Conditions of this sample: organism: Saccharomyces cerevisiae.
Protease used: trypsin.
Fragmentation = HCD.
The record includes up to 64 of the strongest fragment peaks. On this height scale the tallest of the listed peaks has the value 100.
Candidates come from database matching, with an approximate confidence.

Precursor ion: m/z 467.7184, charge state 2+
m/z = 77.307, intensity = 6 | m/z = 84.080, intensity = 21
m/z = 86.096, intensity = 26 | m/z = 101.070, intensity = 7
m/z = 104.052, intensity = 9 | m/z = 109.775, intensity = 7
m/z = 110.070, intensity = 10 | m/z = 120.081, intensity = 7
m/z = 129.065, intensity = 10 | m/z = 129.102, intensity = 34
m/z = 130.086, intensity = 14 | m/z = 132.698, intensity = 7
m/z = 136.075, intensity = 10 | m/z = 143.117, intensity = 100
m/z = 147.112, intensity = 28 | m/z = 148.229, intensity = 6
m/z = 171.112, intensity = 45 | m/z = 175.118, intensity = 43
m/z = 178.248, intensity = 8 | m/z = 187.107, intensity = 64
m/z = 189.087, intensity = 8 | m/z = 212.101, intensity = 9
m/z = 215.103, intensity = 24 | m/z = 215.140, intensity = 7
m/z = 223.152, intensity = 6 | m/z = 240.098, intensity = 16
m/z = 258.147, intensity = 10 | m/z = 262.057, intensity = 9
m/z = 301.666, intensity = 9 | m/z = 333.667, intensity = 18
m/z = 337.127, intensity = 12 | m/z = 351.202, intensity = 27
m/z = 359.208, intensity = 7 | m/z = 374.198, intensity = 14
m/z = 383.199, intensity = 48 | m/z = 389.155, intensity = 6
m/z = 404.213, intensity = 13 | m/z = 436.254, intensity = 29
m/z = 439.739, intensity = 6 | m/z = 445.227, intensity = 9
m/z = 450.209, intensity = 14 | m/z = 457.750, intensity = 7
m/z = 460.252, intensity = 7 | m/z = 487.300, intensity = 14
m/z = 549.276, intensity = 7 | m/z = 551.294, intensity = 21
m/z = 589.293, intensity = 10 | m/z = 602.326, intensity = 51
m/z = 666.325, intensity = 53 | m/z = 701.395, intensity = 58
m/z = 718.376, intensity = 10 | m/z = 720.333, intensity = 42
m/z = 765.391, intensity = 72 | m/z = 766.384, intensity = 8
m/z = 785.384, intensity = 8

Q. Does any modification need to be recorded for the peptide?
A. Negative.

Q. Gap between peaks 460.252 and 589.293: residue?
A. The difference is 129.041, which corresponds to glutamate (E), residue mass 129.043.

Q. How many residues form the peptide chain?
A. The peptide has 8 residues.

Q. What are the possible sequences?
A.
1. DVMEQQGK [0.95]

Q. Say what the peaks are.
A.
- 84.080: immonium K-NH3
- 101.070: immonium Q
- 104.052: immonium M
- 129.102: y1-H2O+
- 130.086: y1-NH3+
- 147.112: y1+
- 187.107: a2+
- 215.103: b2+
- 460.252: y4+
- 589.293: y5+
- 720.333: y6+

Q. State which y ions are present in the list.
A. y1, y4, y5 and y6.

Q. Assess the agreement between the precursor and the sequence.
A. We calculate m/z 467.7186, so the error is -0.4 ppm.

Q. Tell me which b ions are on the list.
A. b2.